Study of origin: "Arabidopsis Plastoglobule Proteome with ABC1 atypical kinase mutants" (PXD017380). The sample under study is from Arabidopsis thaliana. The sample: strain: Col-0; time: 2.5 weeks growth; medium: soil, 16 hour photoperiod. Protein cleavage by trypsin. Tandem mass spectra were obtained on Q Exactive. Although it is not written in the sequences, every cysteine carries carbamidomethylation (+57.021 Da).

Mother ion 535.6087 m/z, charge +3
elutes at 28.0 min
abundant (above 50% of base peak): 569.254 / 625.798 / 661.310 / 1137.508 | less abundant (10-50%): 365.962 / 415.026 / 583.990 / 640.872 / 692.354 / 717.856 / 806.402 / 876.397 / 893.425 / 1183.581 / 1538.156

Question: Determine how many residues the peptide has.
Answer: A total of 15 residues.

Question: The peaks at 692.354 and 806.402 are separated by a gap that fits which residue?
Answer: Taking the difference yields 114.048, in agreement with asparagine (N), residue mass 114.043.

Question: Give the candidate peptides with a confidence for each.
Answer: GILAIDESNATCGKR (prob. 99%)

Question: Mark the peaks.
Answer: [(692.354, "y6"), (806.402, "y7"), (893.425, "y8"), (1137.508, "y10"), (569.254, "y10^2"), (625.798, "y11^2"), (661.310, "y12^2"), (717.856, "y13^2"), (876.397, "y8-NH3")]

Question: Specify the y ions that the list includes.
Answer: y6, y7, y8, y10, y11, y12 and y13.